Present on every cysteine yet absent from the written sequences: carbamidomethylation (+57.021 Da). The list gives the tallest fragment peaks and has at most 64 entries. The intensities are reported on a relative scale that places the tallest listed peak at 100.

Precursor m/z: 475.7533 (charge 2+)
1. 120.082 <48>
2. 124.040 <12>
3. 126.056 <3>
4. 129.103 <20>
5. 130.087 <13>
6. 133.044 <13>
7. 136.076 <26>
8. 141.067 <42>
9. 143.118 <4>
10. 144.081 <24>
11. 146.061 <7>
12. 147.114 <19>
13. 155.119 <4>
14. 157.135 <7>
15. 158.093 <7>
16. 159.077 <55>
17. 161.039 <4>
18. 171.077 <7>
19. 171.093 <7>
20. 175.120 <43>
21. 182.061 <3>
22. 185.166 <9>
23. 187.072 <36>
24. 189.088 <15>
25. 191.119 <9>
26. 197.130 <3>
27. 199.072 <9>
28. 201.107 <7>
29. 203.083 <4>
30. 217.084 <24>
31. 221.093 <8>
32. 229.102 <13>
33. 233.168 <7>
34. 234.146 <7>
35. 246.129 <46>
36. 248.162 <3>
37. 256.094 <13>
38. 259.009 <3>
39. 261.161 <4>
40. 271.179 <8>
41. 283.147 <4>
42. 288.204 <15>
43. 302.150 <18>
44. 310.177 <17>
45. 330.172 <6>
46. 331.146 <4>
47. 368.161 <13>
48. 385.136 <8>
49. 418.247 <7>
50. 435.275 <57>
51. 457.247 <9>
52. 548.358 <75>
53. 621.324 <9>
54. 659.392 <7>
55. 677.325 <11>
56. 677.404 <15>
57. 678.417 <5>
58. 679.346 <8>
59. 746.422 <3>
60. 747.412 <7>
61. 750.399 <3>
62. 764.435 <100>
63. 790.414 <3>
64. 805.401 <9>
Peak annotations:
ion	m/z
Imm-F	120.08
y1-NH3	158.09
a2	159.08
y1	175.12
b2	187.07
int ES-CO	189.09
int ES-H2O	199.07
int ES	217.08
int IF-CO	233.17
b3-H2O	256.09
int IF	261.16
y2-NH3	271.18
y2	288.20
b4-H2O	385.14
y3-NH3	418.25
y3	435.28
y4	548.36
y5-H2O	659.39
y5	677.40
y6-H2O	746.42
y6-NH3	747.41
y6	764.44
Peptide matches:
1) GESEIFLR, confident, 99%
Modifications: none
Calculated mass: 949.4869 Da
Precursor mass error: +5.4 ppm
Bonds covered: 6 of 7
Residues the ladder does not order: G1-E2

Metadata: organism=Arabidopsis thaliana. Sample conditions: strain: Col-0; genotype: wild type; material: seedlings (cotyledons); treatment: lincomycin; time: 6 days after sowing; extract: soluble protein fraction. Digestion: trypsin. Which instrument? Q Exactive.